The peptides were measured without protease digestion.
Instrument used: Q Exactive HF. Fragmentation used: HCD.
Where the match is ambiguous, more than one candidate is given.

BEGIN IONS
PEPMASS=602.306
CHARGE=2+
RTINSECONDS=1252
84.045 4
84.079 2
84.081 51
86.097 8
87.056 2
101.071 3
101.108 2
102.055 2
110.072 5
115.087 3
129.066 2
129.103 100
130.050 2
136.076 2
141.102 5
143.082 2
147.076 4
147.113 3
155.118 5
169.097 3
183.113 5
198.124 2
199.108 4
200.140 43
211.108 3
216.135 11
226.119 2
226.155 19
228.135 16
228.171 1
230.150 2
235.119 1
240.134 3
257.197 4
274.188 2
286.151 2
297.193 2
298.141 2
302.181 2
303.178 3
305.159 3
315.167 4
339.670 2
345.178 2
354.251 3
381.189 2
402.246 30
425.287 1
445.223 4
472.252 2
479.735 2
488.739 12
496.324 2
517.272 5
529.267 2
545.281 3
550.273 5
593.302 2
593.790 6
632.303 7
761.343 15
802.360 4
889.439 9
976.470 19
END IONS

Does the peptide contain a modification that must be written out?
No, none to report.

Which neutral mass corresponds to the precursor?
Applying (m/z − 1.00728) × 2 yields 1202.597 Da.

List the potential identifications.
NLSKEDDVRQ
Probability: 0.99

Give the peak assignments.
- 84.045: immonium E-18
- 84.081: immonium K-17
- 86.097: immonium L/I
- 87.056: a1
- 101.071: immonium Q
- 101.108: immonium K
- 102.055: immonium E
- 129.066: y1-18
- 130.050: y1-17
- 147.076: y1
- 198.124: int SK-18
- 200.140: a2
- 211.108: b2-17
- 216.135: int SK
- 228.135: b2
- 286.151: y2-17
- 298.141: b3-17
- 303.178: y2
- 315.167: b3
- 345.178: int SKE
- 402.246: y3
- 445.223: y7^2
- 479.735: y8-18^2
- 488.739: y8^2
- 517.272: y4
- 529.267: b9^2
- 545.281: y9^2
- 593.302: prec-18^2
- 593.790: prec-17^2
- 632.303: y5
- 761.343: y6
- 802.360: b7
- 889.439: y7
- 976.470: y8

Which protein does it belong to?
Small ribosomal subunit protein eS6 (RPS6, P62753), residues 146 to 155.